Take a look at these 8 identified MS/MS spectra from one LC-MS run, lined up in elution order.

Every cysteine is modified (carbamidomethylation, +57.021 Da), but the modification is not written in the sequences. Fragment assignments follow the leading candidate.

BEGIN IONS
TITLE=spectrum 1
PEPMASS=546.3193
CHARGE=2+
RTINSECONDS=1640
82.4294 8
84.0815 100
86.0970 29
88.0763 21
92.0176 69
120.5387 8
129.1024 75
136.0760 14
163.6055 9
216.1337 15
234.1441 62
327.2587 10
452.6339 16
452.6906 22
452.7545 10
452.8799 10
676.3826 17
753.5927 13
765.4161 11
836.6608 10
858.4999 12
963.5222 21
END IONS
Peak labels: 234.1441 y2 +SK, 676.3826 y6, 963.5222 y9 +STV, 216.1337 b2 +KS, 858.4999 b8, 129.1024 y1-H2O, 84.0815 Imm-K-NH3, 86.0970 Imm-L/I
Best hit: KSTVTIIDSK [90%]
Share of listed intensity explained: 59% | Bond coverage: 4 of 9 | Residues the ladder does not order: T3-V4, T5-D8, S9-K10

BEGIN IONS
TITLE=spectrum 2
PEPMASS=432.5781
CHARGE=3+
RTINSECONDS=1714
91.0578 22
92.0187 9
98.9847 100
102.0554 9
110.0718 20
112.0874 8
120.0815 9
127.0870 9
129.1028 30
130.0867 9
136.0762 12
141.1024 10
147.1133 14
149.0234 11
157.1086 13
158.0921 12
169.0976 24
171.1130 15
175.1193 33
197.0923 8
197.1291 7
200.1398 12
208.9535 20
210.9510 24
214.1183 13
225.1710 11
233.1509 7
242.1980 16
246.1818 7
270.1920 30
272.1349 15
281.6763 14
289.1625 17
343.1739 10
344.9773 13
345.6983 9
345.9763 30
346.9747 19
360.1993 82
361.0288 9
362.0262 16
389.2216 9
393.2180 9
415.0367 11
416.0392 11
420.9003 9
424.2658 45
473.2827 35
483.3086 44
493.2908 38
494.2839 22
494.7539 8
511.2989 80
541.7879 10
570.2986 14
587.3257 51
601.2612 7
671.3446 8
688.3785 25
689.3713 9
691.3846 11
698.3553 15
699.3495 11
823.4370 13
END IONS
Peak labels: 175.1193 y1 +R, 289.1625 y2 +N, 360.1993 y3 +A, 473.2827 y4 +L, 587.3257 y5 +N, 688.3785 y6 +T, 393.2180 y7++ +P, 270.1920 b2 +RI, 424.2658 b4 +PG, 511.2989 b5 +S, 823.4370 b8 +PTN, 157.1086 y1-H2O, 158.0921 y1-NH3, 272.1349 y2-NH3, 343.1739 y3-NH3, 570.2986 y5-NH3, 671.3446 y6-NH3, 127.0870 b2-NH3++, 493.2908 b5-H2O, 691.3846 b7-H2O, 242.1980 a2, 112.0874 Imm-R-NH3
Best hit: RIPGSPTNLANR [99%]
Share of listed intensity explained: 46% | Bond coverage: 9 of 11 | Residues the ladder does not order: R1-I2, P3-G4

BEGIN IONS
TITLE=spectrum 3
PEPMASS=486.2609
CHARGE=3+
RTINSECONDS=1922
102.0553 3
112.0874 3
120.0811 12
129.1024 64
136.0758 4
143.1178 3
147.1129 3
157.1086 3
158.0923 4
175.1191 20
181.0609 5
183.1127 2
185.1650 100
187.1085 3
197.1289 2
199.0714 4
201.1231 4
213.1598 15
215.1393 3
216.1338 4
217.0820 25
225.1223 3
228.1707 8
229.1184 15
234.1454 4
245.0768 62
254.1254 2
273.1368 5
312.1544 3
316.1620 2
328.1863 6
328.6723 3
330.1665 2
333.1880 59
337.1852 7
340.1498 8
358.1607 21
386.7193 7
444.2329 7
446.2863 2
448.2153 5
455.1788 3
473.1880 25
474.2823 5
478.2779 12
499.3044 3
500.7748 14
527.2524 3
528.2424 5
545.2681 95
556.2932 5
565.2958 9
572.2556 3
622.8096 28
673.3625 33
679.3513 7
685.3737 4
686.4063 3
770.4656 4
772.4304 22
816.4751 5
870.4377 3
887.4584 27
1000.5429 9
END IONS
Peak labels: 175.1191 y1 +R, 333.1880 y3 +GT, 448.2153 y4 +D, 545.2681 y5 +P, 273.1368 y5++, 673.3625 y6 +K, 337.1852 y6++, 772.4304 y7 +V, 386.7193 y7++, 887.4584 y8 +D, 444.2329 y8++, 1000.5429 y9 +L, 500.7748 y9++, 565.2958 y10++ +E, 622.8096 y11++ +D, 679.3513 y12++ +I, 213.1598 b2 +VI, 328.1863 b3 +D, 157.1086 y1-H2O, 158.0923 y1-NH3, 316.1620 y3-NH3, 527.2524 y5-H2O, 528.2424 y5-NH3, 328.6723 y6-NH3++, 870.4377 y8-NH3, 556.2932 y10-H2O++, 185.1650 a2, 201.1231 ID-CO internal, 217.0820 DE-CO internal, 228.1707 VK internal, 229.1184 ID internal, 245.0768 DE internal, 340.1498 IDE-H2O internal, 358.1607 IDE internal, 473.1880 DELD internal, 102.0553 Imm-E, 112.0874 Imm-R-NH3
Best hit: VIDELDVKPDGTR [99%]
Share of listed intensity explained: 80% | Bond coverage: 11 of 12 | Residues the ladder does not order: G11-T12

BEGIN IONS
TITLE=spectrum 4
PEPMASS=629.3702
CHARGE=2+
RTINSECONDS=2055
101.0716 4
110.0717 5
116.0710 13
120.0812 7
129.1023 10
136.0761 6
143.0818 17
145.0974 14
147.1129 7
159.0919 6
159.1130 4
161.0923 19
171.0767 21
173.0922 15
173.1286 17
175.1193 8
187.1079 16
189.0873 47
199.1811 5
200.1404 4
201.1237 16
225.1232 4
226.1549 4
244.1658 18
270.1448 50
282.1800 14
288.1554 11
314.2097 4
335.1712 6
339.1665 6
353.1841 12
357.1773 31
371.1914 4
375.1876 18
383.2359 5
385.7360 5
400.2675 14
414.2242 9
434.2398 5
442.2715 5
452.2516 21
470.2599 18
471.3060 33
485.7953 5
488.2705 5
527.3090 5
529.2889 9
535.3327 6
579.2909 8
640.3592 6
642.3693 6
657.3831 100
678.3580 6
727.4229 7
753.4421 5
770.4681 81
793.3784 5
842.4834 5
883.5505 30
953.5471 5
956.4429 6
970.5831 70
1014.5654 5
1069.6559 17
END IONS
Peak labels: 147.1129 y1 +K, 244.1658 y2 +P, 400.2675 y3 +R, 471.3060 y4 +A, 657.3831 y5 +W, 770.4681 y6 +I, 385.7360 y6++, 883.5505 y7 +L, 970.5831 y8 +S, 485.7953 y8++, 1069.6559 y9 +V, 535.3327 y9++, 189.0873 b2 +ST, 288.1554 b3 +V, 375.1876 b4 +S, 488.2705 b5 +L, 1014.5654 b9, 129.1023 y1-H2O, 226.1549 y2-H2O, 383.2359 y3-NH3, 640.3592 y5-NH3, 753.4421 y6-NH3, 171.0767 b2-H2O, 270.1448 b3-H2O, 357.1773 b4-H2O, 470.2599 b5-H2O, 161.0923 a2, 159.1130 VS-CO internal, 173.1286 TV-CO internal, 187.1079 VS internal, 201.1237 TV internal, 314.2097 SLI internal, 414.2242 WAR internal, 527.3090 IWAR internal, 159.0919 Imm-W
Best hit: STVSLIWARPK [99%]
Share of listed intensity explained: 75% | Bond coverage: 9 of 10 | Residues the ladder does not order: S1-T2

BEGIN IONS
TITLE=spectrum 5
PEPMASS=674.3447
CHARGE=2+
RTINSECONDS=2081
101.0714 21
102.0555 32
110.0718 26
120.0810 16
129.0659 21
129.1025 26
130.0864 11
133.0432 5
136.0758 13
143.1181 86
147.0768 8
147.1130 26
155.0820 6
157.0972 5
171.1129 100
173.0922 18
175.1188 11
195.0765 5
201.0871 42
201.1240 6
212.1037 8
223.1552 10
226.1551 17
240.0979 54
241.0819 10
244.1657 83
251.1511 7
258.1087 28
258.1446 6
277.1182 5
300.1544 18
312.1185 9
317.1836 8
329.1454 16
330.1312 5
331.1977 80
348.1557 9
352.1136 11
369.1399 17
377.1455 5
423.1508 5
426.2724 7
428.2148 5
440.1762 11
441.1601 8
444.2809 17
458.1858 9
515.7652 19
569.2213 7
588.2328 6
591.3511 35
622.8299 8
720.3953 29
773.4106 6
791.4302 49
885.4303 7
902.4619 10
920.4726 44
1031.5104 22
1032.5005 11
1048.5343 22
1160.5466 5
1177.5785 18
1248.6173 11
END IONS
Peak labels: 147.1130 y1 +K, 244.1657 y2 +P, 331.1977 y3 +S, 444.2809 y4 +L, 591.3511 y5 +F, 720.3953 y6 +E, 791.4302 y7 +A, 920.4726 y8 +E, 1048.5343 y9 +Q, 1177.5785 y10 +E, 1248.6173 y11 +A, 171.1129 b2 +VA, 300.1544 b3 +E, 428.2148 b4 +Q, 129.1025 y1-H2O, 130.0864 y1-NH3, 226.1551 y2-H2O, 426.2724 y4-H2O, 902.4619 y8-H2O, 1031.5104 y9-NH3, 515.7652 y9-H2O++, 1160.5466 y10-NH3, 143.1181 a2, 173.0922 AE-CO internal, 201.0871 AE internal, 201.1240 LS internal, 240.0979 EQ-H2O internal, 258.1087 EQ internal, 277.1182 EF internal, 312.1185 EAE-H2O internal, 329.1454 AEQ internal, 330.1312 EAE internal, 348.1557 AEF internal, 458.1858 AEQE internal, 101.0714 Imm-Q, 102.0555 Imm-E, 120.0810 Imm-F
Best hit: VAEQEAEFLSPK [99%]
Share of listed intensity explained: 80% | Bond coverage: 11 of 11 | Residues the ladder does not order: none

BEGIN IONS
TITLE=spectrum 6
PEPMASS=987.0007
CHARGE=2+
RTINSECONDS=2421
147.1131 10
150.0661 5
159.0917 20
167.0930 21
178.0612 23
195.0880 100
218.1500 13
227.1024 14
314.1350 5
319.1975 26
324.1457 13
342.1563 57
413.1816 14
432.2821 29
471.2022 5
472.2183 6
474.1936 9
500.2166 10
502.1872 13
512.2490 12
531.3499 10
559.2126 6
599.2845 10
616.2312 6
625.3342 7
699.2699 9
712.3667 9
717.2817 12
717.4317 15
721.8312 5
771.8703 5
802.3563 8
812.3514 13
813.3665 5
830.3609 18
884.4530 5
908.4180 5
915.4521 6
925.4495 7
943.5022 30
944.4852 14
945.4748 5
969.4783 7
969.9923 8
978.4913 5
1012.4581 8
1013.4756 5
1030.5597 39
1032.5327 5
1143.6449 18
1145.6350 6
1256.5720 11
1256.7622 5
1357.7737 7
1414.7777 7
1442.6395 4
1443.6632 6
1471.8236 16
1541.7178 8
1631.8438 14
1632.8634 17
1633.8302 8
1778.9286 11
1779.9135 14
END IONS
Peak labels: 147.1131 y1 +K, 218.1500 y2 +A, 319.1975 y3 +T, 432.2821 y4 +L, 531.3499 y5 +V, 717.4317 y6 +W, 1030.5597 y9 +SPE, 1143.6449 y10 +I, 1357.7737 y12 +TL, 1471.8236 y14 +GG, 1631.8438 y15 +C, 1778.9286 y16 +F, 195.0880 b2 +GH, 342.1563 b3 +F, 502.1872 b4 +C, 559.2126 b5 +G, 616.2312 b6 +G, 717.2817 b7 +T, 830.3609 b8 +L, 1256.5720 b12, 1442.6395 b13 +W, 721.8312 b13++, 1541.7178 b14 +V, 324.1457 b3-H2O, 699.2699 b7-H2O, 812.3514 b8-H2O, 1012.4581 b10-H2O, 167.0930 a2, 474.1936 a4, 978.4913 parent-NH3++, 227.1024 PE internal, 314.1350 SPE internal, 413.1816 PEW internal, 500.2166 SPEW internal, 512.2490 PEWV internal, 625.3342 PEWVL internal, 159.0917 Imm-W
Best hit: GHFCGGTLISPEWVLTAK [99%]
Share of listed intensity explained: 72% | Bond coverage: 14 of 17 | Residues the ladder does not order: G1-H2, S10-E12

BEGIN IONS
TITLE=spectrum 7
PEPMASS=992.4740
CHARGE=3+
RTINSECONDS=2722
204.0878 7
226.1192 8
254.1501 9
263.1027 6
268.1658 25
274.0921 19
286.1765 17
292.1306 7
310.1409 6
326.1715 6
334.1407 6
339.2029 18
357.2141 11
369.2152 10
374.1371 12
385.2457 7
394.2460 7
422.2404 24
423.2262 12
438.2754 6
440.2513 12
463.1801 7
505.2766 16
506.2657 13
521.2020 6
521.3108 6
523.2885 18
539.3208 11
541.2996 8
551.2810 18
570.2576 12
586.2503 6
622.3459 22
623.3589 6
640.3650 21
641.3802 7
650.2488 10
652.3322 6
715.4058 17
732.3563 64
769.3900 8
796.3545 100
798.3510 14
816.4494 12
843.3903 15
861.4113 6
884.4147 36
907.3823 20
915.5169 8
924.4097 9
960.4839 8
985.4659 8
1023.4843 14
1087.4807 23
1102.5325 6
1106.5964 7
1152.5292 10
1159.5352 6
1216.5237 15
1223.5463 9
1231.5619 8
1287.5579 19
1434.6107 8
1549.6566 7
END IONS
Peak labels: 423.2262 y3 +FEK, 570.2576 y4 +M[+15.9949], 796.3545 y6 +PE, 924.4097 y7 +Q, 1087.4807 y8 +Y, 1216.5237 y9 +E, 1287.5579 y10 +A, 1434.6107 y11 +F, 1549.6566 y12 +D, 1159.5352 y20++, 286.1765 b3 +VSV, 385.2457 b4 +V, 506.2657 y4-CH4SO, 732.3563 y6-CH4SO, 907.3823 y7-NH3, 1023.4843 y8-CH4SO, 1152.5292 y9-CH4SO, 268.1658 b3-H2O, 438.2754 b5-H2O, 539.3208 b6-H2O, 640.3650 b7-H2O, 226.1192 PAG internal, 254.1501 GPV internal, 326.1715 PVE internal, 334.1407 AFD internal, 357.2141 SVVA internal, 374.1371 PEM[+15.9949] internal, 422.2404 PAGPV internal, 463.1801 EAFD internal, 551.2810 PAGPVE internal, 650.2488 PEM[+15.9949]FE internal
Best hit: VSVVATTPAGPVEAFDFAEYQPEM[+15.9949]FEK [90%]
Share of listed intensity explained: 60% | Bond coverage: 12 of 26 | Residues the ladder does not order: V1-V3, A5-T7, P8-F15, P22-E23, F25-K27

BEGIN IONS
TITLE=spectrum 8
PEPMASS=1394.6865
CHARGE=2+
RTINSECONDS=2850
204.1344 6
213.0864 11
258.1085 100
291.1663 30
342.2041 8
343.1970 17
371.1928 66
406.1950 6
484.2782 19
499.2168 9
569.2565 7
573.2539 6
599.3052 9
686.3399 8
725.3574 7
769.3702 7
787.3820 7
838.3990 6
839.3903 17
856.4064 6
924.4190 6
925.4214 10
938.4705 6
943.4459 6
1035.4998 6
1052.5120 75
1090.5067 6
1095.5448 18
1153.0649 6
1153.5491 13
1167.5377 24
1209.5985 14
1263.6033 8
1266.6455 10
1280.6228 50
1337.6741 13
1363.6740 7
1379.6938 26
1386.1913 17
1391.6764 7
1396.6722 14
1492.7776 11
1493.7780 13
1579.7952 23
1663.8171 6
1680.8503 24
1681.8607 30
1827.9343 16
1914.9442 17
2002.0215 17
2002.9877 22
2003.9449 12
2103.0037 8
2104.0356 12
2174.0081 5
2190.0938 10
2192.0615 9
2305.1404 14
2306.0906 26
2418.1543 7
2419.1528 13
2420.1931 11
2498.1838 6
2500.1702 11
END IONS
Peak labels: 204.1344 y2 +GK, 291.1663 y3 +S, 406.1950 y4 +D, 569.2565 y5 +Y, 725.3574 y6 +R, 839.3903 y7 +N, 938.4705 y8 +V, 1052.5120 y9 +N, 1167.5377 y10 +D, 1280.6228 y11 +L, 1379.6938 y12 +V, 1492.7776 y13 +L, 1579.7952 y14 +S, 1680.8503 y15 +T, 1827.9343 y16 +F, 1914.9442 y17 +S, 2002.0215 y18 +S, 2103.0037 y19 +T, 2190.0938 y20 +S, 1095.5448 y20++, 1153.0649 y21++ +D, 2418.1543 y22 +I, 1209.5985 y22++, 258.1085 b3 +DAA, 371.1928 b4 +I, 484.2782 b5 +I, 599.3052 b6 +D, 686.3399 b7 +S, 787.3820 b8 +T, 2498.1838 b23, 1035.4998 y9-NH3, 1263.6033 y11-NH3, 1663.8171 y15-NH3, 769.3702 b8-H2O, 856.4064 b9-H2O, 943.4459 b10-H2O, 1090.5067 b11-H2O, 1391.6764 b14-H2O, 343.1970 a4, 1386.1913 parent-NH3++, 342.2041 IID internal, 1493.7780 y13 M+1, 1681.8607 y15 M+1, 2419.1528 y22 M+1
Best hit: DAAIIDSTSSFTSLVLDNVNRYDSGK [99%]
Share of listed intensity explained: 78% | Bond coverage: 22 of 25 | Residues the ladder does not order: D1-A3, G25-K26

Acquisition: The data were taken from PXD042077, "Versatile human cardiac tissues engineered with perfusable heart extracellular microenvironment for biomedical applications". Taxonomy: Sus scrofa domesticus. Decellularized porcine heart extracellular matrix (HEM) hydrogel, used as a scaffold for engineered human cardiac tissues, was profiled by bottom-up proteomics. The design tests reproducibility across production batches from one donor (A#1–A#3) and across different donor hearts (A, B, C). Sample conditions: material: decellularized heart extracellular matrix hydrogel. The sample was digested using trypsin. MS/MS on Q Exactive HF, fragmentation by HCD.